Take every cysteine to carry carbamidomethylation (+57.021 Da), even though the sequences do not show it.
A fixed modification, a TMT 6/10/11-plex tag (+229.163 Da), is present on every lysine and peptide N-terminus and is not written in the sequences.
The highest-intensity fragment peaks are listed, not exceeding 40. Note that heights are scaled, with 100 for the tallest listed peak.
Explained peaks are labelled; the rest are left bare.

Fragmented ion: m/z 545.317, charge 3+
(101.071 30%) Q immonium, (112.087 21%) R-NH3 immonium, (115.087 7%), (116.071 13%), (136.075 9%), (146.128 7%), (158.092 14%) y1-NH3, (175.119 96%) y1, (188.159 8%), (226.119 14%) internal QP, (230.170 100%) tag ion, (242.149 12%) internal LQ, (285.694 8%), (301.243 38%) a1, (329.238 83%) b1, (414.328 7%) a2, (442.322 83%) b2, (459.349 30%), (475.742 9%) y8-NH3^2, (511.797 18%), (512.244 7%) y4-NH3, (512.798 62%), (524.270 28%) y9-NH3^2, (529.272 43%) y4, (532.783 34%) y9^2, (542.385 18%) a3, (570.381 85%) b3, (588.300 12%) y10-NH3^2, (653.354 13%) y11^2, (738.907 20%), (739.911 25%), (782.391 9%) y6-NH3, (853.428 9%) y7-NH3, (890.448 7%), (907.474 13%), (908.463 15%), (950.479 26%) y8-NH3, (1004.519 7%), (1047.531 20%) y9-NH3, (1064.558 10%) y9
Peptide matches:
1) VLQPPANRPQER, 0.85
PTMs: only the fixed ones | Formula: C68[13C]4H121N22[15N]O20 | Share of listed intensity explained: 77% | Protein: Transforming growth factor-beta-induced protein ig-h3 (TGFBI, Q15582) | Taxon: Homo sapiens | Observed mass: 1632.929 Da | Specificity: one end was not made by the enzyme

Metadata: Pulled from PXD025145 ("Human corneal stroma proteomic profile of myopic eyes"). This one is from Homo sapiens. Sample conditions: run type: fraction series; material: corneal stroma tissue (surgical lenticule); clinical group: myopia; tmt channels: low myopia (3 pools) and high myopia (3 pools); fraction: fraction 11. Enzyme used for proteolysis: trypsin. The fragmentation method was HCD, and the measurements were made on Q Exactive.